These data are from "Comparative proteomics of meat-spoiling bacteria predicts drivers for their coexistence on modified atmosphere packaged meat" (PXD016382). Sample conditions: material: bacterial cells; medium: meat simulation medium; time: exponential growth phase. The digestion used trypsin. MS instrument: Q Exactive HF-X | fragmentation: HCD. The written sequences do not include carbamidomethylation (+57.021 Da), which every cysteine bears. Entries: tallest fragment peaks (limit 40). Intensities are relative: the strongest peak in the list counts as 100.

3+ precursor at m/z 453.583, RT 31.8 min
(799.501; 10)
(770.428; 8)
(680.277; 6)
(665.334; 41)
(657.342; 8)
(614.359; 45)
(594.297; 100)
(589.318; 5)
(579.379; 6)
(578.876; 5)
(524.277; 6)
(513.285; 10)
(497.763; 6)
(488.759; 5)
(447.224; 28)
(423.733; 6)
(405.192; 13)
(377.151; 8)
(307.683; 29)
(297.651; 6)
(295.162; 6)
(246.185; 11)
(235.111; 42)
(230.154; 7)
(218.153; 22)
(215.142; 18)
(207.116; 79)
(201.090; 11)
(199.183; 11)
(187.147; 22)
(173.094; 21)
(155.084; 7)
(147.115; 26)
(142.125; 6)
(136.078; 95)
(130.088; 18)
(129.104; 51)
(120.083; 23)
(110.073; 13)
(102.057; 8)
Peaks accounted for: y1-H2O (129.104); y1 (147.115); imm F (120.083); y1-NH3 (130.088); imm H (110.073); b4 (513.285); b7 (770.428); b6 (657.342); y5++ (295.162); b10-H2O++ (524.277); y8++ (423.733); b9++ (497.763); y5 (589.318); b9-H2O++ (488.759)
Sequence: RLQDSGLHSAFK
Confidence: good
Monoisotopic mass: 1357.7102 Da
Explained intensity: 22%
Bonds covered: 5 of 11
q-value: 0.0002
Protein: YjjG family noncanonical pyrimidine nucleotidase (RAK27_01575, A0AAW9JPT9)
Residues: 132-143
Taxon: Carnobacterium maltaromaticum
Precursor neutral mass: 1357.727 Da
Order not fixed by the main ion series: R1-D4, S5-G6, H8-S9, A10-F11